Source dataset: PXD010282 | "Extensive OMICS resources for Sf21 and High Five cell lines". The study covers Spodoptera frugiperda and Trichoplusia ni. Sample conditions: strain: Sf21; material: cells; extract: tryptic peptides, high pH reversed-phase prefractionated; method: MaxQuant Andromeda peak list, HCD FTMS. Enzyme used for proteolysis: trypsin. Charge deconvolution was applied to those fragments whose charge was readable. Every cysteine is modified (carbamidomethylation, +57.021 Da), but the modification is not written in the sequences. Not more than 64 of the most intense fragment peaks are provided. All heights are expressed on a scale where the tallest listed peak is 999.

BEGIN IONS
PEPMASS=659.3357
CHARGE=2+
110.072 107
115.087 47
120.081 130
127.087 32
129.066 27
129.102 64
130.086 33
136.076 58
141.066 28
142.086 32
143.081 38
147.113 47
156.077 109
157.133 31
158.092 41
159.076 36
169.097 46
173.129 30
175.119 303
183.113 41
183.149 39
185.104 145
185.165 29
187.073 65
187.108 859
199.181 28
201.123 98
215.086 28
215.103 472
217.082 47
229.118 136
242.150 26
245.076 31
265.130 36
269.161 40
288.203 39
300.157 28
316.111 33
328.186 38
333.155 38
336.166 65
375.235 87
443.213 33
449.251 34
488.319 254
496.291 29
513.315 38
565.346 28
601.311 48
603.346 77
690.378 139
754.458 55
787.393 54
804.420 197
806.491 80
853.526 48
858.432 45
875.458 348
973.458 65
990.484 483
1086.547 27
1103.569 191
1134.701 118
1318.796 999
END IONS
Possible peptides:
#1 DVLDANSDLSIR | 0.99
Mods: none
Formula: C54H92N16O22
Theoretical neutral mass: 1316.6572 Da
Precursor mass error: -0.3 ppm
Share of listed intensity explained: 59%
Backbone bonds with an ion: 10 of 11
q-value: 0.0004
Measured neutral mass: 1316.657 Da
Residues the ladder does not order: D1-V2
Peak assignments: [(187.108, "a2"), (990.484, "y9"), (215.103, "b2"), (875.458, "y8"), (175.119, "y1"), (488.319, "y4"), (804.420, "y7"), (1103.569, "y10"), (690.378, "y6"), (229.118, "internal-LD"), (201.123, "internal-LS"), (375.235, "y3"), (603.346, "y5"), (187.073, "internal-DA"), (973.458, "y9-NH3"), (787.393, "y7-NH3"), (858.432, "y8-NH3"), (158.092, "y1-NH3"), (183.113, "internal-LS-H2O"), (288.203, "y2"), (328.186, "b3"), (159.076, "internal-DA-CO"), (443.213, "b4"), (173.129, "internal-LS-CO"), (300.157, "internal-LDA"), (1086.547, "y10-NH3")]